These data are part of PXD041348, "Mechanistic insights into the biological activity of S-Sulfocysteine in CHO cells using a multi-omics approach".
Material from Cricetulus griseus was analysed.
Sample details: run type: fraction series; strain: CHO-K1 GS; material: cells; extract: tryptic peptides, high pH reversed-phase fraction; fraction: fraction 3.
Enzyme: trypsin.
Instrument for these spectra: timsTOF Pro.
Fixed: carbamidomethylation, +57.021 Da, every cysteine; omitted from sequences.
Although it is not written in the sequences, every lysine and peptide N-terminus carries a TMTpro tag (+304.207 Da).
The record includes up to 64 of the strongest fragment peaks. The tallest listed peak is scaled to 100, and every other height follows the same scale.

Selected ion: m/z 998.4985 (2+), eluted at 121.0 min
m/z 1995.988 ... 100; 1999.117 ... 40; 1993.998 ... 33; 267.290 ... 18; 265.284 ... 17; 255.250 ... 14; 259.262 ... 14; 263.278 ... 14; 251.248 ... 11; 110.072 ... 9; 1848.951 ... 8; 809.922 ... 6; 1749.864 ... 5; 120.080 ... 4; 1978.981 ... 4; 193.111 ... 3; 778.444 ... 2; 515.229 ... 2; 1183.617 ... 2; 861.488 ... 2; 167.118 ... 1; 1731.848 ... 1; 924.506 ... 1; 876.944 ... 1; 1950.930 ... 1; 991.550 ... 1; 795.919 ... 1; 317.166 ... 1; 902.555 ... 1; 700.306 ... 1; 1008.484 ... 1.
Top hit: CTVIGGSGFLGQHMVE (confidence 0.90)
Modified residues: only the fixed ones
Formula: C80[13C]7H139N21[15N]2O26S2
Monoisotopic mass: 1994.9879 Da
Mass error: -2.7 ppm
Intensity explained: 44%
Bond coverage: 7 of 15
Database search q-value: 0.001
Assigned peaks:
imm. H	110.072
imm. F	120.080
y4+	515.229
y6+	700.306
b4+	778.444
b13++	809.922
b9+	1183.617
b14-H2O+	1731.848
b14+	1749.864
b15+	1848.951
precursor+	1995.988